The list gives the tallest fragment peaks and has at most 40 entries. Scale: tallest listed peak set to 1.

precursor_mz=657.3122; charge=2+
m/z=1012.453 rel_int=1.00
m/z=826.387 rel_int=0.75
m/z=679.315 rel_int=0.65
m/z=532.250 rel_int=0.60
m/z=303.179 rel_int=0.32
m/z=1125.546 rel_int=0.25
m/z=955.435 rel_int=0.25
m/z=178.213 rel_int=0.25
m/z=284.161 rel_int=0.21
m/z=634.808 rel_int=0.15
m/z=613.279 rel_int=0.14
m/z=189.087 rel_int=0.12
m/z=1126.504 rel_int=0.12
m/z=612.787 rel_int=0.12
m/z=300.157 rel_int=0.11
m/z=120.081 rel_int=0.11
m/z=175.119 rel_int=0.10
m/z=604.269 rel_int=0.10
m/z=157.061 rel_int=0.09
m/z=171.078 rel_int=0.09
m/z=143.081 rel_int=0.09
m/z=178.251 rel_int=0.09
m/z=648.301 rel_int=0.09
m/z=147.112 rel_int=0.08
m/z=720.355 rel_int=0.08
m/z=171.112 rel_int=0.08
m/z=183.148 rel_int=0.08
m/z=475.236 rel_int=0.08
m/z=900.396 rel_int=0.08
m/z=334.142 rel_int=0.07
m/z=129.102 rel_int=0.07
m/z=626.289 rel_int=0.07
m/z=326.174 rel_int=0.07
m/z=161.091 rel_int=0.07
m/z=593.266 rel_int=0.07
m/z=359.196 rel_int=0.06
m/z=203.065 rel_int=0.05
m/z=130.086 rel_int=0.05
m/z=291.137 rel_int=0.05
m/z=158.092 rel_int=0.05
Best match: STLGEFFGGDAGR (confidence 0.99)
Elemental formula: C57H84N16O20; Precursor mass error: +3.9 ppm; Explained intensity: 72%; Cleavages seen: 8 of 12; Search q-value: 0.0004; Neutral mass: 1312.610 Da; Order not fixed by the main ion series: S1-T2, G8-D10, A11-G12
Peak annotations: 1012.453 -> y10 | 826.387 -> y8 | 679.315 -> y7 | 532.250 -> y6 | 303.179 -> y3 | 1125.546 -> y11 | 955.435 -> y9 | 284.161 -> b3-H2O | 189.087 -> b2 | 300.157 -> LGE internal | 120.081 -> imm F | 175.119 -> y1 | 171.078 -> b2-H2O | 648.301 -> p-H2O^2 | 171.112 -> LG internal | 334.142 -> GEF internal | 161.091 -> a2 | 359.196 -> b4 | 158.092 -> y1-NH3

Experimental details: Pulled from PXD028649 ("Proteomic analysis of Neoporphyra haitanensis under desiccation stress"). The origin of the sample is Pyropia haitanensis. The sample: material: thalli; treatment: desiccation to 5% relative water content. Proteins were proteolysed with trypsin. Peptides were fragmented with HCD and the spectra were recorded on Orbitrap Fusion Lumos.